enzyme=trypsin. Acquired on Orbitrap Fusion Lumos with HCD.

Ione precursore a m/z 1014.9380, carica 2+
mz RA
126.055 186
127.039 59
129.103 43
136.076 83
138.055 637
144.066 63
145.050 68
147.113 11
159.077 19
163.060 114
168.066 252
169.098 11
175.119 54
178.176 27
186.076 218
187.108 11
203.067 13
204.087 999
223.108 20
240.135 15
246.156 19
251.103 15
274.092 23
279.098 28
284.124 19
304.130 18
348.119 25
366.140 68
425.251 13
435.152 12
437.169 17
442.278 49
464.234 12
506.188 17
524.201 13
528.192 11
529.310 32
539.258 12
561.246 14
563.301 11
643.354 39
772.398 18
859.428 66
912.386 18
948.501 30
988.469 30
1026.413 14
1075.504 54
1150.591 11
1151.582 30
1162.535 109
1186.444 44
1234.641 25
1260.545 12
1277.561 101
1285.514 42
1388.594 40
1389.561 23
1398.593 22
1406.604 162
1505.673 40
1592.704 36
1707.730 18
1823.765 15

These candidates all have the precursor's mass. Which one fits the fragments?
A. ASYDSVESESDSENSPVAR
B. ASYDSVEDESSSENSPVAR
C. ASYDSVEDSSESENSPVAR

C: ASYDSVEDSSESENSPVAR. b and y ions matched to peaks: 15 for A, 16 for B and 18 for C.

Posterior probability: 99%
Peak identities:
175.119 → y1
246.156 → y2
442.278 → y4
529.310 → y5
643.354 → y6
772.398 → y7
859.428 → y8
988.469 → y9
1075.504 → y10
1162.535 → y11
1277.561 → y12
1406.604 → y13
1505.673 → y14
1592.704 → y15
1707.730 → y16
159.077 → b2
437.169 → b4
524.201 → b5
425.251 → y4-NH3
1260.545 → y12-NH3
1388.594 → y13-H2O
304.130 → b3-H2O
506.188 → b5-H2O
136.076 → immonium Y